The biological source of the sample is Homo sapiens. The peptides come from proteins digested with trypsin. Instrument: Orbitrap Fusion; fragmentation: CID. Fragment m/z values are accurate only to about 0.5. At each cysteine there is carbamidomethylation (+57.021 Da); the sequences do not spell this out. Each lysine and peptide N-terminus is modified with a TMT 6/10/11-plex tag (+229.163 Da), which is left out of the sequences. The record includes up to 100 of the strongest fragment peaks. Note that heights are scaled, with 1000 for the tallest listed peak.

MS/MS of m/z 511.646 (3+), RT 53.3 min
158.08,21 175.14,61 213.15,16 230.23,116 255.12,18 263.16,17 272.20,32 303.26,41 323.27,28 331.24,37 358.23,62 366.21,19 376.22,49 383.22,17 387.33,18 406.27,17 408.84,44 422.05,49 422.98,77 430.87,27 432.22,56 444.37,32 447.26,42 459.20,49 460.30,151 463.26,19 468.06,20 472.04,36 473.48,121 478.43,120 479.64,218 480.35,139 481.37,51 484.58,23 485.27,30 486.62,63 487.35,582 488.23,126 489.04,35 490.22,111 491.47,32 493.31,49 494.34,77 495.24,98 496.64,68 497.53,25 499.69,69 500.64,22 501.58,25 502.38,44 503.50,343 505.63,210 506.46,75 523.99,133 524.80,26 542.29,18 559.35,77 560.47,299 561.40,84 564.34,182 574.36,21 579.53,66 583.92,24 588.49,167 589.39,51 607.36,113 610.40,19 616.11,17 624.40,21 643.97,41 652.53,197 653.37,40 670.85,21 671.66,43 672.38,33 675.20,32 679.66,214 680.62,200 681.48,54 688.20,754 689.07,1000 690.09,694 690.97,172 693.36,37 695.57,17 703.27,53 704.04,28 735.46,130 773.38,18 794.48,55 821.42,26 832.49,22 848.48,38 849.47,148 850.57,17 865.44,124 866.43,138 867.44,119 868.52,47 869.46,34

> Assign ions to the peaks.
560.47 [y(3)]; 523.99 [y(5)^2]; 588.49 [y(6)^2]; 478.43 [b(4)-18^2]; 487.35 [b(2) or b(4)^2]; 561.40 [y(3) isotope]

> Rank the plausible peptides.
QEKEPSK 95%

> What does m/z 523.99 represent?
m/z 523.99 = y(5)^2; the last 5 residues (KEPSK), charge 2+.